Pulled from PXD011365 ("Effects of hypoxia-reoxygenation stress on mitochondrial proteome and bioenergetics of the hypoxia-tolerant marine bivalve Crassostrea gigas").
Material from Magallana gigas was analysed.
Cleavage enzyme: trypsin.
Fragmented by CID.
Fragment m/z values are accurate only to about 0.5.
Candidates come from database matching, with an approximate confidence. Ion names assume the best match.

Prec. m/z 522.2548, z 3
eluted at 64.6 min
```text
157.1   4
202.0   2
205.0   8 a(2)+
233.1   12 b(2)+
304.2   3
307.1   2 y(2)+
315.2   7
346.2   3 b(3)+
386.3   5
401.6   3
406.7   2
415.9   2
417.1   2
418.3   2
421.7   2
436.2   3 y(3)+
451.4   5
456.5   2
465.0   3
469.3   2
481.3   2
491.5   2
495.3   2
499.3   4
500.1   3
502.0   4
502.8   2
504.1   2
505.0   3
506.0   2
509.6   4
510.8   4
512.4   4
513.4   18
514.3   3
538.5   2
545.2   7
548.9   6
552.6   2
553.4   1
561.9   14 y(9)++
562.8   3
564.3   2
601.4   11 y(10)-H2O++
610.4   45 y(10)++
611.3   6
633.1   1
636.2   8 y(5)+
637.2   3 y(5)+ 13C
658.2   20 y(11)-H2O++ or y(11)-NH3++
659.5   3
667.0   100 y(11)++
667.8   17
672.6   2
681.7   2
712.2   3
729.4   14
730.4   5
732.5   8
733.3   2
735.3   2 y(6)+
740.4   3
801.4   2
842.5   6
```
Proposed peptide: TMIPHSYVSIEC(+57.02)K (secure)
Elemental formula: C68H109N17O21S2
Share of listed intensity explained: 54%
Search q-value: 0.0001
Residues whose order the peaks leave open: T1-M2, H5-Y7, S9-I10, C12-K13